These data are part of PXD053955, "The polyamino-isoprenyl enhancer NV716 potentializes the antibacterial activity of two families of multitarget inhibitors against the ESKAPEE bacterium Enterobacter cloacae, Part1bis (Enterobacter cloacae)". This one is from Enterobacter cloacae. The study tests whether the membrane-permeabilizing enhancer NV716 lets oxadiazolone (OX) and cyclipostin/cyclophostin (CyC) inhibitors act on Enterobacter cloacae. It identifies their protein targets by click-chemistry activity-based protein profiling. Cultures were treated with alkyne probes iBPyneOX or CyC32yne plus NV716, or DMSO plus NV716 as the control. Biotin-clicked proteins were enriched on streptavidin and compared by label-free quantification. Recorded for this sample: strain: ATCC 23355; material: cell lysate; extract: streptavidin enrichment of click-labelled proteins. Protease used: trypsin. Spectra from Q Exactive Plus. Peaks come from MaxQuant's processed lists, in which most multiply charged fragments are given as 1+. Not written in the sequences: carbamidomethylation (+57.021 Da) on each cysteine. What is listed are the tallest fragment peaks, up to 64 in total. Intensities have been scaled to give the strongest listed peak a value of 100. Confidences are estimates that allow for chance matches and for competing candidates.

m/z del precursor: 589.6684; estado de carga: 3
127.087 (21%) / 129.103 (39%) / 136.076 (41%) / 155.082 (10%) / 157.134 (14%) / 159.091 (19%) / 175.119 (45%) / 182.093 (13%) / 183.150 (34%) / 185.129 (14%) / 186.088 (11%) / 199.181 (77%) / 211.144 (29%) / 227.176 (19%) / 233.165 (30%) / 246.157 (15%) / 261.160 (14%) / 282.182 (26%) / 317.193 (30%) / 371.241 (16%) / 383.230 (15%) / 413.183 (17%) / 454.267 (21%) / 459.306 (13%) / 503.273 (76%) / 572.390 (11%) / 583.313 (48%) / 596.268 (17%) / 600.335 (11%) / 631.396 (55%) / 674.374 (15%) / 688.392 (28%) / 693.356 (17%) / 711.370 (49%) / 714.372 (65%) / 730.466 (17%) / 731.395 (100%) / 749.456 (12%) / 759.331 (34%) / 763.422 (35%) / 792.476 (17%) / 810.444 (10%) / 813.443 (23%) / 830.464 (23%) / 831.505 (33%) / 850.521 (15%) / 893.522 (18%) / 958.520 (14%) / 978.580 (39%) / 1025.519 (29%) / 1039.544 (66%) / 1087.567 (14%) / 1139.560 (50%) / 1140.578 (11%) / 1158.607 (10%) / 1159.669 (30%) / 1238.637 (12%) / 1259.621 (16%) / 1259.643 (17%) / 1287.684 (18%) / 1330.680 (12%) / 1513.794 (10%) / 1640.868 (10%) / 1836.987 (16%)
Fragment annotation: y(1) +R 175.12; y(11)²⁺ 600.34; y(13)²⁺ +LD 714.37; b(2) +LL 227.18; a(2) 199.18
First choice: LLILDEPTAGVDIELR
Estimated confidence: fair
Lower-ranked matches: IYSLNPLLRPAPDAAR (speculative)
Measured neutral mass: 1765.983 Da